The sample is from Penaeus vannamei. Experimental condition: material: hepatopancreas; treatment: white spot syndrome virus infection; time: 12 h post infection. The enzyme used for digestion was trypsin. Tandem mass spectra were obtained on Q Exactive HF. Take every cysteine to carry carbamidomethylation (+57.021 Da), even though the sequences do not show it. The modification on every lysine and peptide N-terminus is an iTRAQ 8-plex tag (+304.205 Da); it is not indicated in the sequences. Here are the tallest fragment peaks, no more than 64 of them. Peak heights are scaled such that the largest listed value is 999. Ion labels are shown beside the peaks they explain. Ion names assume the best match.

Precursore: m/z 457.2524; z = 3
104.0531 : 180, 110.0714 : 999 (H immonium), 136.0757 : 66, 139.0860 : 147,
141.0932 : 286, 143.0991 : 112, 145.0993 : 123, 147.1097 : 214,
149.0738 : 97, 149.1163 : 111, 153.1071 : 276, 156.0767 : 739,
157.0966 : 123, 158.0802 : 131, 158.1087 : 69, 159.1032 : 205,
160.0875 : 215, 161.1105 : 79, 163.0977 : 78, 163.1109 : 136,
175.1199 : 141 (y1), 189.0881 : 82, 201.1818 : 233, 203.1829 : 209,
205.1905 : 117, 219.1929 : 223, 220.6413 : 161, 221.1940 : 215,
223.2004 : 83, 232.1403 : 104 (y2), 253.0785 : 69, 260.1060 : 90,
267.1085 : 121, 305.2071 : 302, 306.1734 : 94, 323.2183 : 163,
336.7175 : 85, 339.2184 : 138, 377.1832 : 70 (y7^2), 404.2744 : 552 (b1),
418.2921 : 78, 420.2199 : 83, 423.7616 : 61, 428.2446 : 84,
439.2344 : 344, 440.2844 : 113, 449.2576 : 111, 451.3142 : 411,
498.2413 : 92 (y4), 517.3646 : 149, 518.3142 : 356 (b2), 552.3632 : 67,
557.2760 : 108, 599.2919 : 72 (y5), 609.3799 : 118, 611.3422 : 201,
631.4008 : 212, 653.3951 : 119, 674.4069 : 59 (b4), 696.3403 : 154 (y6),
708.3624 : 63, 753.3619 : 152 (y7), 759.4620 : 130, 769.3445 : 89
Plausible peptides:
1) VNVGPTHEGR [high, 99%]
Modifications: only the fixed ones | Chemical formula: C51[13C]7H96N19[15N]O18 | Calculated monoisotopic mass: 1368.7417 Da | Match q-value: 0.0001 | Protein match: Putative alpha-L-fucosidase (C7M84_020018, A0A3R7LT31) | Organism: Penaeus vannamei | Measured neutral mass: 1368.735 Da | Residues the ladder does not order: H7-E8